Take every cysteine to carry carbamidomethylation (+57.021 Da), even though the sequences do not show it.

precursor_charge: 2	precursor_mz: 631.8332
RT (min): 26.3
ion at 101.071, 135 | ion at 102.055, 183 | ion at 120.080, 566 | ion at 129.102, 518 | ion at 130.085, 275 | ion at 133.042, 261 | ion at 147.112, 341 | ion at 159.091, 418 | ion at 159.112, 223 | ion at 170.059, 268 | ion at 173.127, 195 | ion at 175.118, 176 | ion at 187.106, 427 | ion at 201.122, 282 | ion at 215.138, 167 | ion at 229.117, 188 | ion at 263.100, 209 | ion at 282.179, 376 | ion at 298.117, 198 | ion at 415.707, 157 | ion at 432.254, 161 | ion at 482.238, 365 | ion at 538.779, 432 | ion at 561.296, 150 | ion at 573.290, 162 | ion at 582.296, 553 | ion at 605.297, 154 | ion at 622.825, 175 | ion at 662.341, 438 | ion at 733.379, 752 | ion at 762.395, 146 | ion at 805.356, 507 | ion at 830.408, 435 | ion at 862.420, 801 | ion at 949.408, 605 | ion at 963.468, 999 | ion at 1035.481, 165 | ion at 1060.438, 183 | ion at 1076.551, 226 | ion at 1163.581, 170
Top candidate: VSLTEATEREK 0.99
Formula: C52H91N15O21 | Calculated monoisotopic mass: 1261.6514 Da | Precursor error: +0.4 ppm | Explained intensity: 64% | Bond coverage: 9 of 10
Annotated peaks:
ion at 101.071, 135 (?) | ion at 102.055, 183 (imm. E) | ion at 120.080, 566 (?) | ion at 129.102, 518 (y1-H2O+) | ion at 130.085, 275 (y1-NH3+) | ion at 133.042, 261 (?) | ion at 147.112, 341 (y1+) | ion at 159.091, 418 (?) | ion at 159.112, 223 (a2+) | ion at 170.059, 268 (?) | ion at 173.127, 195 (int. SL-CO) | ion at 175.118, 176 (?) | ion at 187.106, 427 (b2+) | ion at 201.122, 282 (int. SL) | ion at 215.138, 167 (int. LT) | ion at 229.117, 188 (?) | ion at 263.100, 209 (?) | ion at 282.179, 376 (b3-H2O+) | ion at 298.117, 198 (?) | ion at 415.707, 157 (?) | ion at 432.254, 161 (y3+) | ion at 482.238, 365 (y8++) | ion at 538.779, 432 (y9++) | ion at 561.296, 150 (y4+) | ion at 573.290, 162 (y10-H2O++) | ion at 582.296, 553 (y10++) | ion at 605.297, 154 (?) | ion at 622.825, 175 (parent-H2O++) | ion at 662.341, 438 (y5+) | ion at 733.379, 752 (y6+) | ion at 762.395, 146 (?) | ion at 805.356, 507 (?) | ion at 830.408, 435 (?) | ion at 862.420, 801 (y7+) | ion at 949.408, 605 (?) | ion at 963.468, 999 (y8+) | ion at 1035.481, 165 (?) | ion at 1060.438, 183 (?) | ion at 1076.551, 226 (y9+) | ion at 1163.581, 170 (y10+)

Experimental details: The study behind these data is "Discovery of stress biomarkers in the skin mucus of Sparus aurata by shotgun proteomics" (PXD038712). Sampled organism(s): Sparus aurata. Proteins were proteolysed with trypsin. The instrument was Q Exactive.